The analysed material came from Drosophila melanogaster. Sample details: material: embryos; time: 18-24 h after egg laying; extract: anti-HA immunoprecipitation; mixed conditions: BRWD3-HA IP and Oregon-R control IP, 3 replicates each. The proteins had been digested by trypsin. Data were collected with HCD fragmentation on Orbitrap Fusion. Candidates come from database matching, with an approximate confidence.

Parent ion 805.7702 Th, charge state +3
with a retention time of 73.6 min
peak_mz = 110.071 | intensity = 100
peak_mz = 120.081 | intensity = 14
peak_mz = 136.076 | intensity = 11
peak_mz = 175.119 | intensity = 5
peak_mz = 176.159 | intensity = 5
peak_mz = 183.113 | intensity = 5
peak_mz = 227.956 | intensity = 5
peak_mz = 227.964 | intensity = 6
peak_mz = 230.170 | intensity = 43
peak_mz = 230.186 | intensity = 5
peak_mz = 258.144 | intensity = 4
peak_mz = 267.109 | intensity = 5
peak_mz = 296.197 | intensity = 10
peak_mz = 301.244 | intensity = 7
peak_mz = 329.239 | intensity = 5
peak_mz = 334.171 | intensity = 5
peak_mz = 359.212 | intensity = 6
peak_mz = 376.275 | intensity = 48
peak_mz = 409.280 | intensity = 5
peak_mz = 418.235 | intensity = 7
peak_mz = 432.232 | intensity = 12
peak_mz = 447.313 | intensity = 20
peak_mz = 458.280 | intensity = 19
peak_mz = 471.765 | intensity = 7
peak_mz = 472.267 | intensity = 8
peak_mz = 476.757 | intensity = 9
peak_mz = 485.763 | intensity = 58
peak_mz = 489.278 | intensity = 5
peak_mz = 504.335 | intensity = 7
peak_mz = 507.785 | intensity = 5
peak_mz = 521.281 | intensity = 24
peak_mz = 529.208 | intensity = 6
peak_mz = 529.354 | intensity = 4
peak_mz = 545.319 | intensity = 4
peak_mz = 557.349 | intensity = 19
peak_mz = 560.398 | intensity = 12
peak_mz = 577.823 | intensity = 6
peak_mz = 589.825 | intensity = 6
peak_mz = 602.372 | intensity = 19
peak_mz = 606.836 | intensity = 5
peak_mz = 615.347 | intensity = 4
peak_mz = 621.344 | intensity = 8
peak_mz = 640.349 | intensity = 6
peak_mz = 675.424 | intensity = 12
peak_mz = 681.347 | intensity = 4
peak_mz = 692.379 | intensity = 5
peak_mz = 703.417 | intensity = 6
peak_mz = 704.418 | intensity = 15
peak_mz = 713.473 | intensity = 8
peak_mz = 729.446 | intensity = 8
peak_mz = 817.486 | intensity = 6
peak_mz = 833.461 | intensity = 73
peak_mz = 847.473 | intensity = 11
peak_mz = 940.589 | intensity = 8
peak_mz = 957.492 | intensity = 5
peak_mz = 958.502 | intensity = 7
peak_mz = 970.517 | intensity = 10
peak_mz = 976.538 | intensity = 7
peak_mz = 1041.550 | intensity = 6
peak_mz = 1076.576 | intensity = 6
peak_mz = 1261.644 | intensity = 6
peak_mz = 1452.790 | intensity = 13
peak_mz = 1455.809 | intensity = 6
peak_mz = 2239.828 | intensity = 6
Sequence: [+229.1629]-VEVFEHALGQTQGDDLAK[+229.1629] [confident, 99%]
Modified residues: a TMT 6/10/11-plex tag on the N-terminus and a TMT 6/10/11-plex tag on K18 | Chemical formula: C101[13C]8H173N25[15N]2O34 | Calculated mass: 2414.2847 Da | Precursor error: +1.7 ppm | Intensity explained: 67% | Cleavages seen: 14 of 17 | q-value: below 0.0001
Fragment matches: Imm-H 110.071; Imm-F 120.081; intact tag 230.170; int EH 267.109; a1 301.244; b1 329.239; y1 376.275; y2 447.313; b2 458.280; b6-18^2 476.757; b6^2 485.763; b7^2 521.281; a3 529.354; b3 557.349; y3 560.398; b8^2 577.823; y4 675.424; b4 704.418; b5 833.461; y6 847.473; y7-17 958.502; b6 970.517; b7 1041.550; y8 1076.576